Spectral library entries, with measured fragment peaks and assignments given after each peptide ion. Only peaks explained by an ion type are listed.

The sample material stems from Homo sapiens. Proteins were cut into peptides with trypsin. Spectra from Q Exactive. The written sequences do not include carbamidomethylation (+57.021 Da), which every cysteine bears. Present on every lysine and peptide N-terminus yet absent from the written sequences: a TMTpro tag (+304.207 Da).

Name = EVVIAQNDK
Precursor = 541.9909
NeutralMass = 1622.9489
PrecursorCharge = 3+
- 434.253 ... 8 b1+
- 451.319 ... 46 y1+
- 533.326 ... 30 b2+
- 566.346 ... 22 y2+
- 632.393 ... 100 b3+
- 663.364 ... 5 y3-NH3+
- 680.388 ... 29 y3+
- 745.476 ... 45 b4+
- 791.421 ... 6 y4-NH3+
- 816.516 ... 22 b5+
Probability: 99%

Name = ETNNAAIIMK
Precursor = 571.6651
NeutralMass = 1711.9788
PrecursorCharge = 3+
- 305.213 ... 7 tag ion
- 434.256 ... 12 b1+
- 451.318 ... 74 y1+
- 517.294 ... 3 b2-H2O+
- 535.302 ... 5 b2+
- 582.359 ... 100 y2+
- 649.345 ... 25 b3+
- 695.442 ... 72 y3+
- 763.387 ... 29 b4+
- 808.523 ... 21 y4+
- 834.423 ... 26 b5+
- 879.559 ... 6 y5+
- 905.461 ... 100 b6+
- 1018.546 ... 23 b7+
Probability: 99%

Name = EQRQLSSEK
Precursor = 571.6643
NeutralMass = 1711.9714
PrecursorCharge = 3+
- 305.214 ... 54 tag ion
- 434.253 ... 100 b1+
- 451.319 ... 53 y1+
- 580.363 ... 27 y2+
- 640.367 ... 35 y8++
- 667.393 ... 43 y3+
- 754.425 ... 72 y4+
- 829.449 ... 66 b4-NH3+
Probability: 99%

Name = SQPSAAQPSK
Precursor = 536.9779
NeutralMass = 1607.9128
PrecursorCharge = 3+
- 305.213 ... 5 tag ion
- 392.246 ... 4 b1+
- 451.319 ... 19 y1+
- 455.225 ... 4 internal PSAAQ
- 520.305 ... 46 b2+
- 617.394 ... 6 y3-H2O+
- 635.404 ... 100 y3+
- 686.379 ... 11 b4-H2O+
- 704.388 ... 9 b4+
- 746.438 ... 6 y4-NH3+
- 775.425 ... 17 b5+
- 846.463 ... 20 b6+
- 974.523 ... 22 b7+
Probability: 99%